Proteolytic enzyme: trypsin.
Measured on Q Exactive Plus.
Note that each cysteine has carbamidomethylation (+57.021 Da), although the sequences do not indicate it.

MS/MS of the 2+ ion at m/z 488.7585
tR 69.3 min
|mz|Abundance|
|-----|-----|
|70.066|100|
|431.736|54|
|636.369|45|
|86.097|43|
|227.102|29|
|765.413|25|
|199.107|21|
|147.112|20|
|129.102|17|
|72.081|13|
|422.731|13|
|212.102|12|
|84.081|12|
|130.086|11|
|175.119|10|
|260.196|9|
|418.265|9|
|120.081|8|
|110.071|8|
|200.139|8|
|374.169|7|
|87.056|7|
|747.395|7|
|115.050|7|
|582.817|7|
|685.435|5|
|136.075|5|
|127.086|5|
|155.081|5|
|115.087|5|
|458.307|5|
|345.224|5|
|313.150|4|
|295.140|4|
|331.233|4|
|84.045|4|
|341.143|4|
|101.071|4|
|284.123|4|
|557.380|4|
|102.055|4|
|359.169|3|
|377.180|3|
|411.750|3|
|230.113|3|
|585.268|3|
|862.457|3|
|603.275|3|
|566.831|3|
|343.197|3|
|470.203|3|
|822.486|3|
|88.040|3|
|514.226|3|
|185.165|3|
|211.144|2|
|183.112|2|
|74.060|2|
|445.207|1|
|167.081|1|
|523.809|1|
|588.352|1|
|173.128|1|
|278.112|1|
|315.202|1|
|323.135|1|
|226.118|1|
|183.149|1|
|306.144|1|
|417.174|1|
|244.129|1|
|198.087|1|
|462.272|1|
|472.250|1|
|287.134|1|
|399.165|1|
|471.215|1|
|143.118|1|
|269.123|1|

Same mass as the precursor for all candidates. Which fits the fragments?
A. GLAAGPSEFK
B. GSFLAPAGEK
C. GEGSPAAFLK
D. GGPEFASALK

Candidate D. Series b and y, matched ions: 1 for A, 2 for B, 2 for C and 11 for D.

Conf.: 99%
Identified fragments:
147.112  y1
260.196  y2
331.233  y3
418.265  y4
636.369  y6
765.413  y7
862.457  y8
431.736  y8^2+
115.050  b2
212.102  b3
341.143  b4
129.102  y1-H2O
130.086  y1-NH3
747.395  y7-H2O
422.731  y8-H2O^2+
323.135  b4-H2O
470.203  b5-H2O
87.056  a2
313.150  a4
127.086  GP-CO internal
155.081  GP internal
199.107  PE-CO internal
227.102  PE internal
230.113  ASA internal
284.123  GPE internal
306.144  FAS internal
343.197  ASAL internal
374.169  PEF internal
377.180  FASA internal
445.207  PEFA internal
603.275  PEFASA internal
70.066  immonium P
84.045  immonium E-H2O
84.081  immonium K-NH3
86.097  immonium L/I
102.055  immonium E
120.081  immonium F